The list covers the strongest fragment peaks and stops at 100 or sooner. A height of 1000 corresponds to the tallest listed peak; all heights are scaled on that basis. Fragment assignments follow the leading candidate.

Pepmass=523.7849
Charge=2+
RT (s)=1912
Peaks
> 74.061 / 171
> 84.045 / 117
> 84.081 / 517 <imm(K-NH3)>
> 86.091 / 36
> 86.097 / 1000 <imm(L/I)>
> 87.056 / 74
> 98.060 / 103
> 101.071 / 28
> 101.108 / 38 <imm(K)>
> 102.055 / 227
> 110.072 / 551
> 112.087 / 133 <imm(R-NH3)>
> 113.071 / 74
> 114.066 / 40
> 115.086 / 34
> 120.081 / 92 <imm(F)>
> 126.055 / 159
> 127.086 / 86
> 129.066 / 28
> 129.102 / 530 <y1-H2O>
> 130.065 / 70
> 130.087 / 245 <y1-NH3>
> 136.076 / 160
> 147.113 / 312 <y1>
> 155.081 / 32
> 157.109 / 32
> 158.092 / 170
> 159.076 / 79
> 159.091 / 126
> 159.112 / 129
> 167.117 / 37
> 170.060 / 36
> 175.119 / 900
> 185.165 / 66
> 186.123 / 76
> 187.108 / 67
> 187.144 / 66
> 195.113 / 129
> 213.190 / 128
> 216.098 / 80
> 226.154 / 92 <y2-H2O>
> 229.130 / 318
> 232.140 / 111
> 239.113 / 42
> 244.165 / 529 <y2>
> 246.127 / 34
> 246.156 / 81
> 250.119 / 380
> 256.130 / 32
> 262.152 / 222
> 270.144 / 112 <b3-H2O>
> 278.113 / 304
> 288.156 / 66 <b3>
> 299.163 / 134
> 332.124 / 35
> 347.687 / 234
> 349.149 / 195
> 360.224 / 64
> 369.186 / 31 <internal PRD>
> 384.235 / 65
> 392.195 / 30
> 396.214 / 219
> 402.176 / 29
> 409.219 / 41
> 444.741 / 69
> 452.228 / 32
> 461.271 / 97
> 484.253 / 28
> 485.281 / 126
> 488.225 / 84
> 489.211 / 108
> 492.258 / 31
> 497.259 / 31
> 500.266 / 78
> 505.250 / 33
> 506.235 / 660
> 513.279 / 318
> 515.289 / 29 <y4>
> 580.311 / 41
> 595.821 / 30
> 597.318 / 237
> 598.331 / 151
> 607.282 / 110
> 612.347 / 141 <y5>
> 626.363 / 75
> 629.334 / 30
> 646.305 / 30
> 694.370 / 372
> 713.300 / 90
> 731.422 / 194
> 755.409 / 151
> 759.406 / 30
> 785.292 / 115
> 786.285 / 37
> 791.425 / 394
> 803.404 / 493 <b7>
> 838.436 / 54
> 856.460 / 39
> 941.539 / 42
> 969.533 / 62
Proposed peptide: SSLFPRDPK (99%)
Mods: none | Share of listed intensity explained: 29% | Cleavages seen: 5 of 8 | Organism: Dreissena polymorpha | Stretches of unproven order: S1-L3, R6-D7
Further peaks fit a co-eluting peptide: RINELETIHTNVK (3+, m/z 522.96): 360.224 y3, 384.235 b3, 461.271 y4, 513.279 b4, 598.331 y5, 626.363 b5, 755.409 b6, 969.533 b8

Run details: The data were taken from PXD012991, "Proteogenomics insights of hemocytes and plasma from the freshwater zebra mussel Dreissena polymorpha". The sample under study is from Dreissena polymorpha. Digestion was done with trypsin. Which instrument? Q Exactive.